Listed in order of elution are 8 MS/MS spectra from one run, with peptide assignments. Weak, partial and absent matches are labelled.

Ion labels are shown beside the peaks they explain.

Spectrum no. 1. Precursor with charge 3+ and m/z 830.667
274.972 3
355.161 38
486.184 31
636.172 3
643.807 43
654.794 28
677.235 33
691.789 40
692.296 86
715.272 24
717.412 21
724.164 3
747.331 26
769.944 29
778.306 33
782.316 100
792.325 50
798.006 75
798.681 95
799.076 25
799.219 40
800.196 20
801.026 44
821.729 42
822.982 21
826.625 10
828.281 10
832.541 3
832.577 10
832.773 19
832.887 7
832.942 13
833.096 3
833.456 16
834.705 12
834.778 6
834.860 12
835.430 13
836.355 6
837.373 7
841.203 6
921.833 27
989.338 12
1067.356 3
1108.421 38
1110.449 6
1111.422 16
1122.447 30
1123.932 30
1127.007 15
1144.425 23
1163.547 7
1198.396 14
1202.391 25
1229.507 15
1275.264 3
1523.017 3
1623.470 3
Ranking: no peptide assigned

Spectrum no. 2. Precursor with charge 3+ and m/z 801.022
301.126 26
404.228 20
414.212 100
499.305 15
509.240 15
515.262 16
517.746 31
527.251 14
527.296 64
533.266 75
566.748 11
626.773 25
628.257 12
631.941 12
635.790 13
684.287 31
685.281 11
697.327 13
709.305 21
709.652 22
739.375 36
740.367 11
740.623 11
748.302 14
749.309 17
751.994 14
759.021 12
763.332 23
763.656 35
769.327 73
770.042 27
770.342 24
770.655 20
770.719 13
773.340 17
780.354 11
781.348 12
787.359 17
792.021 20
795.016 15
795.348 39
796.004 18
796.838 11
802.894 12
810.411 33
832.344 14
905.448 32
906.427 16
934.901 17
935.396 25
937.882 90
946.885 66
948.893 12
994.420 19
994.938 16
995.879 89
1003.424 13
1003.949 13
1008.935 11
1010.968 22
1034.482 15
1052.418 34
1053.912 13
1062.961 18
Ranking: no peptide assigned

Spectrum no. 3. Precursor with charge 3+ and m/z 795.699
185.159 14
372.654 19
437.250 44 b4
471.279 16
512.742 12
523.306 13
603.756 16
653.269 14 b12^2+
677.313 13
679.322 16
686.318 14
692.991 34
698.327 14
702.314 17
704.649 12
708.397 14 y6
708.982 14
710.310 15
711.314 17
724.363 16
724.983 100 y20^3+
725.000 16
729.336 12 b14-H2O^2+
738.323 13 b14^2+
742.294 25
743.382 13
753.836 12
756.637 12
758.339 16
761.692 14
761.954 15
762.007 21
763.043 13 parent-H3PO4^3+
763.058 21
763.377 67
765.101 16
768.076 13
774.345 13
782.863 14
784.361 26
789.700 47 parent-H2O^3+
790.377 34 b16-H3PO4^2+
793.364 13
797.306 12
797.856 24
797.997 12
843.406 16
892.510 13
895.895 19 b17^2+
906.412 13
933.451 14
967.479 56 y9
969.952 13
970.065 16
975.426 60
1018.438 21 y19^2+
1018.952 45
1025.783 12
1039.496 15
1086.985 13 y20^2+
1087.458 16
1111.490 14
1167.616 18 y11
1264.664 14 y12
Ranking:
- LVHSGSGC(cam)RS(ph)PSLGSDLTFATR, tentative
- LVHSGS(ph)GC(cam)RSPSLGSDLTFATR, speculative
- LVHS(ph)GSGC(cam)RSPSLGSDLTFATR, speculative
- LVHSGSGC(cam)RSPS(ph)LGSDLTFATR, speculative

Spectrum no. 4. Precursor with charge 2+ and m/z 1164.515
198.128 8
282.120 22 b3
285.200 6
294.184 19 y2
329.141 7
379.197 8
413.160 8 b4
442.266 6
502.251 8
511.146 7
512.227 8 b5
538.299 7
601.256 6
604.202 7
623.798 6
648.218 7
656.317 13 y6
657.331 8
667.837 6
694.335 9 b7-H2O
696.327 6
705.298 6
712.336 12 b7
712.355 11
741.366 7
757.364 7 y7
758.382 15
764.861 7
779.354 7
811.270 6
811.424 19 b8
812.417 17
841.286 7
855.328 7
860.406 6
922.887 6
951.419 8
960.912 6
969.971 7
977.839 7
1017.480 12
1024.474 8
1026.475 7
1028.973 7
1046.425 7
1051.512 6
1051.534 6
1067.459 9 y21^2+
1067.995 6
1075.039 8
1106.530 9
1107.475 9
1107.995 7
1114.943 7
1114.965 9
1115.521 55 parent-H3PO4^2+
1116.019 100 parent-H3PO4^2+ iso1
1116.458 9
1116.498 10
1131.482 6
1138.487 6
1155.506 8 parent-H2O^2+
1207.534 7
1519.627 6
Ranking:
- HGSMVSLVS(ph)GASGYSATSTSSFK, speculative
- HGSMVSLVSGAS(ph)GYSATSTSSFK, speculative
- HGSMVSLVSGASGYS(ph)ATSTSSFK, speculative
- HGSMVSLVSGASGY(ph)SATSTSSFK, speculative

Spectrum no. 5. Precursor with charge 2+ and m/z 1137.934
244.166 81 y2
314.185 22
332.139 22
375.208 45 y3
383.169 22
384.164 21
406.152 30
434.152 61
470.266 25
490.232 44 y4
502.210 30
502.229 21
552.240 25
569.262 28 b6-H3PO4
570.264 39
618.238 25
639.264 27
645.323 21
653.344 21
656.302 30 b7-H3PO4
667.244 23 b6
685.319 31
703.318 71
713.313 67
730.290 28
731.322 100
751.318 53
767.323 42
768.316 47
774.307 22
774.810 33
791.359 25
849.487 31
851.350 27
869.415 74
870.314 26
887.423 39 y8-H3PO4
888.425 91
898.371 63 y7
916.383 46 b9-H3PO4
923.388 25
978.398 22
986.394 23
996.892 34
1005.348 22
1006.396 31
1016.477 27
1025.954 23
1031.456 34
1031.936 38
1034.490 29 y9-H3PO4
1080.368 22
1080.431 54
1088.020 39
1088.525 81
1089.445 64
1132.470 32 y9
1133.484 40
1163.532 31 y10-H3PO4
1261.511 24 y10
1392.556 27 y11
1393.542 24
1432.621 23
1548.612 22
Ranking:
- S(ph)VASNQSEMEFSS(ph)LQDMPK, tentative
- SVAS(ph)NQSEMEFSS(ph)LQDMPK, speculative

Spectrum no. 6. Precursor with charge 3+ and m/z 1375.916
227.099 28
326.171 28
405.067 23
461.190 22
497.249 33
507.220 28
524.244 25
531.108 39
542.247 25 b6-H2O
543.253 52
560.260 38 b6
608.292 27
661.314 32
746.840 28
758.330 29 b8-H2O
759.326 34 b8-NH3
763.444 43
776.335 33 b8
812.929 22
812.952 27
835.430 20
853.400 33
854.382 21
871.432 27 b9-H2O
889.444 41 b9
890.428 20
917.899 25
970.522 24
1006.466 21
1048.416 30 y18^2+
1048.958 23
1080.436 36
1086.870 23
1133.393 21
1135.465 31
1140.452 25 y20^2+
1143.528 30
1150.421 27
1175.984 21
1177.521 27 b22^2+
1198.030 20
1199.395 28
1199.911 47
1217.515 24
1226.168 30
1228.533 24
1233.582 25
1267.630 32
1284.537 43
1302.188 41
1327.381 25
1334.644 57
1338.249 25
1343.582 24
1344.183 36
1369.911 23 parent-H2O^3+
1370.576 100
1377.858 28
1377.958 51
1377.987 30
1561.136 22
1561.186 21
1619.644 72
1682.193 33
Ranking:
- SQSASVESIPEVLEEC(cam)TSPADHSDSASVHDMDY(ph)VNPR, speculative
- SQSASVESIPEVLEEC(cam)TSPADHSDSAS(ph)VHDMDYVNPR, speculative
- SQSASVESIPEVLEEC(cam)TSPADHSDS(ph)ASVHDMDYVNPR, speculative
- SQSASVESIPEVLEEC(cam)TSPADHS(ph)DSASVHDMDYVNPR, speculative

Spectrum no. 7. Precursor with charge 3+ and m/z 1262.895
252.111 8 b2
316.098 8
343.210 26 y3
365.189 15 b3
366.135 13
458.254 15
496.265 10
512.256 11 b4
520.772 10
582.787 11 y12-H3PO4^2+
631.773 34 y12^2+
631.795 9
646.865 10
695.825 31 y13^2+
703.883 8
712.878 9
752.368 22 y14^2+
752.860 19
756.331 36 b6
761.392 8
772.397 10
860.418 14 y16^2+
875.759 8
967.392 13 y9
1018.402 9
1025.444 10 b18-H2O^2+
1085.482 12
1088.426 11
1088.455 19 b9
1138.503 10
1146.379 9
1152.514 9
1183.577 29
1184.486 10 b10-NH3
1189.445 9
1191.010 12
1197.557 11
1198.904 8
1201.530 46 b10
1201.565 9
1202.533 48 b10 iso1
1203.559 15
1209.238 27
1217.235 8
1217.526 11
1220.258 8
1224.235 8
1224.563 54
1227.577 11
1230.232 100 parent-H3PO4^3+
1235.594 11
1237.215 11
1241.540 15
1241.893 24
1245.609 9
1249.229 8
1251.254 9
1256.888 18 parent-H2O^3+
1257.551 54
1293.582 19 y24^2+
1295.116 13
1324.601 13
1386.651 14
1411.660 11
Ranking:
- HNLFEDNM(ox)ALPSES(ph)VSSLTDLKPPTGSNQAS(ph)PAR, speculative
- HNLFEDNM(ox)ALPSESVS(ph)SLTDLKPPTGSNQAS(ph)PAR, speculative
- HNLFEDNM(ox)ALPS(ph)ESVSSLTDLKPPTGSNQAS(ph)PAR, speculative
- HNLFEDNM(ox)ALPSESVSS(ph)LTDLKPPTGSNQAS(ph)PAR, speculative

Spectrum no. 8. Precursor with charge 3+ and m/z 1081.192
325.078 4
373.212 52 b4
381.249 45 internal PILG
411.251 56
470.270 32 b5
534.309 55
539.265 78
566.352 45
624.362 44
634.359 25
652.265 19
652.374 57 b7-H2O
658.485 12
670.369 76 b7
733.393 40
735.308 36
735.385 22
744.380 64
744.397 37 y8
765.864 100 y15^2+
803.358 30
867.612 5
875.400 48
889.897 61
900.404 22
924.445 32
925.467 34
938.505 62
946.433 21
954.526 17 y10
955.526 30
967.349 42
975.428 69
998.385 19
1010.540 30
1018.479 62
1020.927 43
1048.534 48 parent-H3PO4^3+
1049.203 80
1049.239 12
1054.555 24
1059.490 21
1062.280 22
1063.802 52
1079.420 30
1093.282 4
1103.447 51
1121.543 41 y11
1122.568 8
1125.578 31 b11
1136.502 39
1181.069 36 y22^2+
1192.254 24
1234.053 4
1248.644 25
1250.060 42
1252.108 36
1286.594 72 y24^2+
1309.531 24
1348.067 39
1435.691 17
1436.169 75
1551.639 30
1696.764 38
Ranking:
- ATSLPSIPNPFPELC(cam)SPPSQS(ph)PILGGPSSAR, good

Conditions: Origin (species): Homo sapiens. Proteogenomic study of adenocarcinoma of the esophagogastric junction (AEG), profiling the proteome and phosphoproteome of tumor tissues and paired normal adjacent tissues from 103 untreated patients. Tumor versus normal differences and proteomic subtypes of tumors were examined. The peptides result from digestion with trypsin. Acquired on autoflex.